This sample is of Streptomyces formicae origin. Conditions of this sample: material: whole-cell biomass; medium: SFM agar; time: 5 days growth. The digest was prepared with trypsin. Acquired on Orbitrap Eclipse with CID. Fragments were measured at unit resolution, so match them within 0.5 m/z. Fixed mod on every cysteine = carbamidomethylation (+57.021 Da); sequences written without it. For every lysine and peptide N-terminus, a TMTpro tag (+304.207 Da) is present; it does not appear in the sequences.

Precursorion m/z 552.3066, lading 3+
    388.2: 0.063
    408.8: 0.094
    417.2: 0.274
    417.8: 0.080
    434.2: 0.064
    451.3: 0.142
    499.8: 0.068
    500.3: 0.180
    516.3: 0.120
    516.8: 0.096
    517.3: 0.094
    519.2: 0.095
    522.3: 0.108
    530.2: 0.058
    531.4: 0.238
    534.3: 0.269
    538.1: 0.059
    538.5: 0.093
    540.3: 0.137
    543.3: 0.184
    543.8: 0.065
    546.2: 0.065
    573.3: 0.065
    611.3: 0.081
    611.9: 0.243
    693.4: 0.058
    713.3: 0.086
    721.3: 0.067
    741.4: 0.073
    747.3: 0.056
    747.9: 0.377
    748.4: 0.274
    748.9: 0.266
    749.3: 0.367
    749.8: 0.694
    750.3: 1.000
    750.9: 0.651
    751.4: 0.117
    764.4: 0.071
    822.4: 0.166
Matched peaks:
451.3  y1 +K
417.2  y4 2+ +PER
611.3  y7 2+ +VCE
434.2  b1 +E
693.4  b3 +VC
822.4  b4 +E
ID: EVCEPERK (confidence 0.90)
Formula: C58[13C]14H121N15[15N]4O22S; Theoretical neutral mass: 1653.9005 Da; Precursor mass error: -1.5 ppm; Cleavages seen: 4 of 7; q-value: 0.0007; Species: Streptomyces formicae